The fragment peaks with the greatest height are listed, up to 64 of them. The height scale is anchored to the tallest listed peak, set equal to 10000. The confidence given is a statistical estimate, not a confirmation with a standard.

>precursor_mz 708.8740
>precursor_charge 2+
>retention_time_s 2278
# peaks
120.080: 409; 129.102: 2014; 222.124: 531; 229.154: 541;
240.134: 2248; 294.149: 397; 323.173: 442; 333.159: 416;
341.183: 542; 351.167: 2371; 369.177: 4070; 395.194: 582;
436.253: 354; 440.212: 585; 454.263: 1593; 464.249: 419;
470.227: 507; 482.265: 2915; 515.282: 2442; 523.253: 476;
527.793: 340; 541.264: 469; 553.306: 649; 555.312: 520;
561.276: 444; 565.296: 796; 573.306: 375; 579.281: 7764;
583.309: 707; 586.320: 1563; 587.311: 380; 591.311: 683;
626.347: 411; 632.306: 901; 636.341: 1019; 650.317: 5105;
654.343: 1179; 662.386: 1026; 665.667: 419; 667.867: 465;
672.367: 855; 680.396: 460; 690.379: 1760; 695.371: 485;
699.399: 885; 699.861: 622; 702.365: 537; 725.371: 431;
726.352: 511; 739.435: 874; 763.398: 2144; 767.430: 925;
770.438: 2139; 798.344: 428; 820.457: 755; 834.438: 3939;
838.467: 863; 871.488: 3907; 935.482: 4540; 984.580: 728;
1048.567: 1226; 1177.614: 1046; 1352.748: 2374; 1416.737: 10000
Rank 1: [-17.0265]-QKEITALAPSTM[+15.9949]K (confidence 99%)
Chemical formula: C61H105N15O21S
Monoisotopic mass: 1415.7330 Da
Precursor mass error: +0.3 ppm
Explained intensity: 81%
Cleavages seen: 9 of 12
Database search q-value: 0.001
Residues whose order the peaks leave open: Q1-K2, P9-S10, M12-K13
Assignments: y1-H2O+ at 129.102; b2-H2O+ at 222.124; b2+ at 240.134; y2+ at 294.149; a3+ at 341.183; b3-H2O+ at 351.167; b3+ at 369.177; y3+ at 395.194; a4+ at 454.263; b4-H2O+ at 464.249; b4+ at 482.265; y5-CH4SO+ at 515.282; a5+ at 555.312; y5-H2O+ at 561.276; b5-H2O+ at 565.296; y5+ at 579.281; b5+ at 583.309; y6-CH4SO+ at 586.320; a6+ at 626.347; y6-H2O+ at 632.306; b6-H2O+ at 636.341; y6+ at 650.317; b6+ at 654.343; y7-CH4SO+ at 699.399; p-H2O++ at 699.861; a7+ at 739.435; y7+ at 763.398; b7+ at 767.430; y8-CH4SO+ at 770.438; b8-H2O+ at 820.457; y8+ at 834.438; b8+ at 838.467; y9-CH4SO+ at 871.488; y9+ at 935.482; y10+ at 1048.567; y11+ at 1177.614; p+ at 1416.737

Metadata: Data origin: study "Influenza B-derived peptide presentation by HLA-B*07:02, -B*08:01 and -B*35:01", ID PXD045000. Material from Homo sapiens was analysed. Recorded for this sample: strain: C1R.B*07:02; material: B-lymphoblastoid cells; genotype: transfected with HLA-B*07:02; treatment: uninfected; extract: HLA class I peptides immunopurified with W6/32 antibody; fraction: pool 6. Was there a digestion step? No, the peptides were measured without protease treatment. The experiment used Q Exactive as its mass spectrometer.